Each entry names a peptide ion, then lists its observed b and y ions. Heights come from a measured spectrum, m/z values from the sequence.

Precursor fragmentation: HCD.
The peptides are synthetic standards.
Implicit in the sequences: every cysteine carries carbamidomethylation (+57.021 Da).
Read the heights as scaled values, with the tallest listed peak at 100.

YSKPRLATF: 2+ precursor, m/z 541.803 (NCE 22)
166.086=14.0 [y1]
251.103=17.0 [b2]
267.134=17.0 [y2]
338.171=1.0 [y3]
373.221=1.0 [b6^2]
379.198=15.0 [b3]
408.740=9.0 [b7^2]
416.756=62.0 [y7^2]
459.264=48.0 [b8^2]
460.272=37.0 [y8^2]
476.250=1.0 [b4]
607.356=3.0 [y5]
632.352=2.0 [b5]
704.409=100.0 [y6]
745.436=3.0 [b6]
816.473=11.0 [b7]
832.504=16.0 [y7]
917.520=7.0 [b8]
919.536=8.0 [y8]

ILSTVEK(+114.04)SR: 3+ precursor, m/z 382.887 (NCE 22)
175.119=7.0 [y1]
227.175=39.0 [b2]
252.648=4.0 [y3^2]
262.151=24.0 [y2]
314.207=3.0 [b3]
317.169=7.0 [y4^2]
366.704=35.0 [y5^2]
415.255=4.0 [b4]
460.743=100.0 [y7^2]
504.289=42.0 [y3]
514.324=3.0 [b5]
517.285=51.0 [y8^2]
633.331=85.0 [y4]
732.400=54.0 [y5]
833.448=12.0 [y6]
920.480=6.0 [y7]

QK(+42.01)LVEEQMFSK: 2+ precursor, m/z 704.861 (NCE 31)
147.113=19.0 [y1]
234.145=38.0 [y2]
299.171=44.0 [b2]
381.213=39.0 [y3]
412.255=22.0 [b3]
511.324=4.0 [b4]
512.254=30.0 [y4]
640.312=20.0 [y5]
640.831=2.0 [y10^2]
769.355=36.0 [y6]
897.468=1.0 [b7]
898.398=100.0 [y7]
997.466=82.0 [y8]
1110.550=85.0 [y9]
1262.609=2.0 [b10]
1280.656=6.0 [y10]

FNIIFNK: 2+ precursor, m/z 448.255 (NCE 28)
147.113=12.0 [y1]
261.156=33.0 [y2]
262.119=100.0 [b2]
317.700=1.0 [y5^2]
375.203=19.0 [b3]
408.224=78.0 [y3]
488.287=5.0 [b4]
521.308=70.0 [y4]
634.392=71.0 [y5]
748.435=39.0 [y6]

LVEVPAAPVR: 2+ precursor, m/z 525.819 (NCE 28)
213.160=39.0 [b2]
305.687=24.0 [y6^2]
342.202=56.0 [b3]
355.221=3.0 [y7^2]
371.240=3.0 [y3]
441.271=10.0 [b4]
442.277=3.0 [y4]
513.314=3.0 [y5]
610.367=100.0 [y6]
709.436=9.0 [y7]
838.478=24.0 [y8]

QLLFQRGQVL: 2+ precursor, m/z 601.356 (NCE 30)
132.102=14.0 [y1]
231.170=35.0 [y2]
242.150=52.0 [b2]
355.234=25.0 [b3]
422.245=4.0 [b7^2]
486.275=10.0 [b8^2]
535.809=11.0 [b9^2]
572.352=13.0 [y5]
700.410=39.0 [y6]
786.462=4.0 [b6]
847.478=84.0 [y7]
960.562=100.0 [y8]
971.542=16.0 [b8]
1073.647=10.0 [y9]

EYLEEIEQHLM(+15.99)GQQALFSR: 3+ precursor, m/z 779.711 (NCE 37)
175.119=23.6 [y1]
262.151=27.8 [y2]
293.113=81.9 [b2]
406.197=12.5 [b3]
409.219=44.4 [y3]
522.303=36.1 [y4]
593.341=40.3 [y5]
652.332=38.9 [y11^2]
716.362=5.6 [y12^2]
721.399=36.1 [y6]
780.883=15.3 [y13^2]
837.425=12.5 [y14^2]
849.458=18.1 [y7]
901.946=13.9 [y15^2]
906.479=100.0 [y8]
966.468=15.3 [y16^2]
1023.010=5.6 [y17^2]
1053.515=37.5 [y9]
1166.599=26.4 [y10]
1303.658=16.7 [y11]
1431.716=4.2 [y12]